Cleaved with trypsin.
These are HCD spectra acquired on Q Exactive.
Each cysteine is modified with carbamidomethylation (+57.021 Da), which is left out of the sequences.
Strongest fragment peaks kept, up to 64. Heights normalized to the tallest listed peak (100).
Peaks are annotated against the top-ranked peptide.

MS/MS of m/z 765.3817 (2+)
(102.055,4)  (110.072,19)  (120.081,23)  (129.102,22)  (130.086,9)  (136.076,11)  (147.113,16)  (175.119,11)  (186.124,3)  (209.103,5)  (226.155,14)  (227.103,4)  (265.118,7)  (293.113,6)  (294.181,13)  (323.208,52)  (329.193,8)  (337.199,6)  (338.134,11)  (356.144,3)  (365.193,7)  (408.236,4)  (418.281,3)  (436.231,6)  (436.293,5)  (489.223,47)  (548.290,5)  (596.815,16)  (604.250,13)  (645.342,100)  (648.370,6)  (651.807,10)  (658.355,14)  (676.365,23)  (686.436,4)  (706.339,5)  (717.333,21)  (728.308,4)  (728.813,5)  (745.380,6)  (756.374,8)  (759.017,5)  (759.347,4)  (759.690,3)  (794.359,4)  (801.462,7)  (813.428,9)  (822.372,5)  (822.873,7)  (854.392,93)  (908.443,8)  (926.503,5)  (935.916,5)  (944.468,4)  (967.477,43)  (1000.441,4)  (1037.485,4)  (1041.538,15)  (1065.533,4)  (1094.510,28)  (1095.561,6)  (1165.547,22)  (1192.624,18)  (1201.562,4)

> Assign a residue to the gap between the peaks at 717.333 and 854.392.
With a residue mass of 137.059, histidine (H) matches the gap of 137.059.

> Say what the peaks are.
y1 175.119, y3 329.193, y4 489.223, y5 604.250, y6 717.333, y7 854.392, y8 967.477, y9 1095.561, y9(2+) 548.290, y10 1192.624, y10(2+) 596.815, y11(2+) 645.342, b3 338.134, b6 676.365, b7 813.428, b8 926.503, b9 1041.538, b10 1201.562, b6-H2O 658.355, a6 648.370, prec-H2O(2+) 756.374, PK internal 226.155, EP internal 227.103, PPK internal 323.208, PPKI internal 436.293, PPKIHL internal 686.436, Imm-E 102.055, Imm-H 110.072

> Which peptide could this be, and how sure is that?
(pyro)-QEPPKIHLDCPGR, secure

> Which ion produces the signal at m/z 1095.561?
m/z 1095.561: y9, the last 9 residues (KIHLDCPGR), charge 1+.

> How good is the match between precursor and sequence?
From the calculated m/z, 765.3801, an error of +2.1 ppm follows.